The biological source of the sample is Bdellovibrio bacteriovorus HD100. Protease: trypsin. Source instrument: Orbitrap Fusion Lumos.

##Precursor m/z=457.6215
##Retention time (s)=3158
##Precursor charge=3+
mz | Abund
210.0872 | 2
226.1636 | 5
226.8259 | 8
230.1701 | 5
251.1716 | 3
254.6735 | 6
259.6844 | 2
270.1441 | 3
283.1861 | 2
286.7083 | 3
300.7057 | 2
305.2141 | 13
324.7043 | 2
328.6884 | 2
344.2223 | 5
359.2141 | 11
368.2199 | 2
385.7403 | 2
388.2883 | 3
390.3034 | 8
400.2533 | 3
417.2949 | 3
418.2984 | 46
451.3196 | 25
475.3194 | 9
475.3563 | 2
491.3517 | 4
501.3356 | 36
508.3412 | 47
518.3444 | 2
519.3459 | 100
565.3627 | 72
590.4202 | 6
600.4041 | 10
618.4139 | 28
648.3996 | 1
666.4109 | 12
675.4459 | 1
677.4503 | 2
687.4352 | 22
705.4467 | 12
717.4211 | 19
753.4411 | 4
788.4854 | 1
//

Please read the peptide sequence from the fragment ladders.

Precursor (3+) at m/z 457.6215: neutral mass 1369.843 Da.

y series, C-terminal residue first, counted from water plus a proton (19.018):
y1 451.3196: +432.3018 = K(+304.21)
y2 508.3412: +57.0216 = G
y3 565.3627: +57.0215 = G
y4 666.4109: +101.0482 = T
y5 753.4411: +87.0302 = S
Gap between the last y ion and the whole peptide (MH+): 617.41 = residues not identified by this step

b series, reading in from the N-terminus, initial value a proton (1.007):
b1 418.2984: +417.2911 = L/I with the terminal +304.21
b2 519.3459: +101.0475 = T
b3 618.4139: +99.0680 = V
b4 705.4467: +87.0328 = S

Peptide matched to the spectrum: [TMTpro]-LTVSTGGK[TMTpro], computed mass 1369.843 Da. The mass differences alone cannot distinguish L from I.

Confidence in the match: confident
Labelled peaks: 451.32 -> y1+, 226.16 -> y1++, 508.34 -> y2+, 254.67 -> y2++, 565.36 -> y3+, 283.19 -> y3++, 666.41 -> y4+, 753.44 -> y5+, 418.30 -> b1+, 519.35 -> b2+, 618.41 -> b3+, 705.45 -> b4+, 648.40 -> y4-H2O+, 324.70 -> y4-H2O++, 368.22 -> y5-H2O++, 501.34 -> b2-H2O+, 600.40 -> b3-H2O+, 687.44 -> b4-H2O+, 788.49 -> b5-H2O+, 390.30 -> a1+, 491.35 -> a2+, 590.42 -> a3+, 677.45 -> a4+, 305.21 -> tag ion